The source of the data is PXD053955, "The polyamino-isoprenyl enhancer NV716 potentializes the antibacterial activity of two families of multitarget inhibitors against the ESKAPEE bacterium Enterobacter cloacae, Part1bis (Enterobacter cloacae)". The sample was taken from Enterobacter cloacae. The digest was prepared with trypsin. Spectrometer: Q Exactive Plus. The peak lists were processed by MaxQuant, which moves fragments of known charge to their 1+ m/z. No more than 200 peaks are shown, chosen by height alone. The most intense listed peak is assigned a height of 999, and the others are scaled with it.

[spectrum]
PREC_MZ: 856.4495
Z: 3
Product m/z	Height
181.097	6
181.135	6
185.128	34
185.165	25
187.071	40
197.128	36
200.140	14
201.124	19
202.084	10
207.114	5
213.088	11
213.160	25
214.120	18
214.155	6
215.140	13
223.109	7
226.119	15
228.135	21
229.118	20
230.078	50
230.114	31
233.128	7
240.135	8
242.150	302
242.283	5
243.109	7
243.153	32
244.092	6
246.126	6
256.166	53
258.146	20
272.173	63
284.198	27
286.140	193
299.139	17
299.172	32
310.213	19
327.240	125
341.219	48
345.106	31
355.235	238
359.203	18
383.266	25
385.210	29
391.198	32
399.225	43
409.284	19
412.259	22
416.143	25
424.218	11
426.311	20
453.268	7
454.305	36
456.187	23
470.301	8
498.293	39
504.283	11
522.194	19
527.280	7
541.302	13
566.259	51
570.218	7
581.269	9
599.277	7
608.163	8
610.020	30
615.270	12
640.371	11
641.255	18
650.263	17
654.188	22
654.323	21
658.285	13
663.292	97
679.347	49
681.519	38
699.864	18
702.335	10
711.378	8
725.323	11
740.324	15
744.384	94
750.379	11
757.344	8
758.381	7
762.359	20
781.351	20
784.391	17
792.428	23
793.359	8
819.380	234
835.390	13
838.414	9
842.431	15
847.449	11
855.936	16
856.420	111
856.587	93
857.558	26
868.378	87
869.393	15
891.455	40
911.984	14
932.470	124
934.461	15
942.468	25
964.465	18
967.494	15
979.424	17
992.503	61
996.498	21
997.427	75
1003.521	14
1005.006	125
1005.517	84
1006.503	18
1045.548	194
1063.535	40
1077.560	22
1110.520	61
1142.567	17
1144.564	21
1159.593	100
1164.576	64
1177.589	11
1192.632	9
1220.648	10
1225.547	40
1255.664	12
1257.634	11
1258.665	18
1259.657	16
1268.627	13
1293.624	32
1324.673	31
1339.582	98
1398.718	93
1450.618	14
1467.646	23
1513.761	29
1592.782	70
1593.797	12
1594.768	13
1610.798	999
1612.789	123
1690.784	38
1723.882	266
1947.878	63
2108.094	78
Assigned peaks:
y3+ 359.203
y6+ 663.292
y7+ 762.359
y8+ 819.380
y9+ 932.470
y10+ 1045.548
y11+ 1159.593
y12+ 1258.665
b3+ 242.150
b4+ 355.235
b5+ 454.305
b7+ 640.371
y11-NH3+ 1142.567
a3+ 214.155
a4+ 327.240
a5+ 426.311
internal GVG 214.120
internal AAL 256.166
internal ALV 284.198
internal VGE 286.140
internal VLP 310.213
internal NII 341.219
internal IIGV 383.266
internal VGEV 385.210
internal LVGE 399.225
b3+ 13C 243.153
Proposed sequence: VAALVGEVLPDGM[Carbamidomethyl]VNIIGVGSC[Carbamidomethyl]PSR
Posterior probability: 10%
Competing matches: [Carbamidomethyl]-VAALVGEVLPDGMVNIIGVGSC[Carbamidomethyl]PSR, 10%; VAALVGEVLPD[Carbamidomethyl]GMVNIIGVGSC[Carbamidomethyl]PSR, 10%